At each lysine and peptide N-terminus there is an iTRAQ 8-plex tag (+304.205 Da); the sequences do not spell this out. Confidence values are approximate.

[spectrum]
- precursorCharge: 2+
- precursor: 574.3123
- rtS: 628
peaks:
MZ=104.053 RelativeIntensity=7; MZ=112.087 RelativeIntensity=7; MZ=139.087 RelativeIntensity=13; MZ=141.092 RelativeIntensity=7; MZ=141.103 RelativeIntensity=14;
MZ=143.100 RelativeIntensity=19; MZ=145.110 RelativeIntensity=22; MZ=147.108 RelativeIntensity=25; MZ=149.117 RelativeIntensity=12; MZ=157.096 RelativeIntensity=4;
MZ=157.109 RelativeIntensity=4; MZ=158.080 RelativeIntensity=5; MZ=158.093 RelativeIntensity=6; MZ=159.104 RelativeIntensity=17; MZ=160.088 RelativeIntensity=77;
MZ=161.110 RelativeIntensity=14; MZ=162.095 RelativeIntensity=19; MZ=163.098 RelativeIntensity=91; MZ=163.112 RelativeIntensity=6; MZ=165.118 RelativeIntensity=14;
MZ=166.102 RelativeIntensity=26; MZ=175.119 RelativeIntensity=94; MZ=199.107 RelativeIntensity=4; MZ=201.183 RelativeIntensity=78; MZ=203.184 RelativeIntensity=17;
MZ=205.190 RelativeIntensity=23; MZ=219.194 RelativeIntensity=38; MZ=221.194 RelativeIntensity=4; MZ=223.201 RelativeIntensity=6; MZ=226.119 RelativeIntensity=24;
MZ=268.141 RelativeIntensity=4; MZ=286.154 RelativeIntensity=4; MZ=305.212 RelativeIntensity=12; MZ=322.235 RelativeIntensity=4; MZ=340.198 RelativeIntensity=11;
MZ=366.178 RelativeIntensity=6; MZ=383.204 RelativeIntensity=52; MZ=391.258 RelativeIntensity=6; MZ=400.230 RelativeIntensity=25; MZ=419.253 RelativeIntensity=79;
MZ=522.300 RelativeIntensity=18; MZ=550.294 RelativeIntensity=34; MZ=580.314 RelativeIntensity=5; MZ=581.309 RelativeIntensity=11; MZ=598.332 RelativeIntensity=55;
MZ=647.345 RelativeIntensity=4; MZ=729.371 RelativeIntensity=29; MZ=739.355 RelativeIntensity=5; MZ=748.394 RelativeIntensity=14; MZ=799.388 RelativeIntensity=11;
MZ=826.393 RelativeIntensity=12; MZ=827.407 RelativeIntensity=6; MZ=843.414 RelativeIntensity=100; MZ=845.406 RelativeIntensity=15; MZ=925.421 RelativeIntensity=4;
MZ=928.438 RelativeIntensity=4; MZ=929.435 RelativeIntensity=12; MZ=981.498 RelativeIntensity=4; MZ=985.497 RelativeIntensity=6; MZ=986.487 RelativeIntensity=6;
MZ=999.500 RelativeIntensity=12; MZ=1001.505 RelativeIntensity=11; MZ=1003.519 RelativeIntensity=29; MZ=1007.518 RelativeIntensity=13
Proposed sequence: NMPTPQR, very strong, 99%
Molecular formula: C41[13C]7H82N15[15N]O14S
Calculated monoisotopic mass: 1146.6122 Da
Mass error: -1.9 ppm
Intensity explained: 35%
Backbone bonds with an ion: 5 of 6
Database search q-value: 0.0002
Protein: Microtubule-associated protein RP/EB family member 3 (A0A3Q1HUN0)
Protein's organism: Acanthochromis polyacanthus
Explained peaks:
- 104.05: imm. M
- 112.09: imm. R-17
- 157.11: y1-18
- 158.09: y1-17
- 175.12: y1
- 286.15: y2-17
- 305.21: intact tag
- 383.20: y3-17
- 391.26: a1
- 400.23: y3
- 419.25: b1
- 522.30: a2
- 550.29: b2
- 580.31: y5-18
- 581.31: y5-17
- 598.33: y5
- 647.35: b3
- 729.37: y6
- 748.39: b4

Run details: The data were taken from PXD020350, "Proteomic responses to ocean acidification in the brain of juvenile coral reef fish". The sample was prepared from Acanthochromis polyacanthus. Sample details: material: whole brain; time: juvenile, 5 weeks old; extract: protein, tryptic peptides, SCX fractionated; mixed channels: control and elevated CO2 (short-term, long-term, inter-generational) for sensitive and tolerant parental phenotypes. Proteins were subjected to digestion with trypsin. Instrument: Q Exactive HF.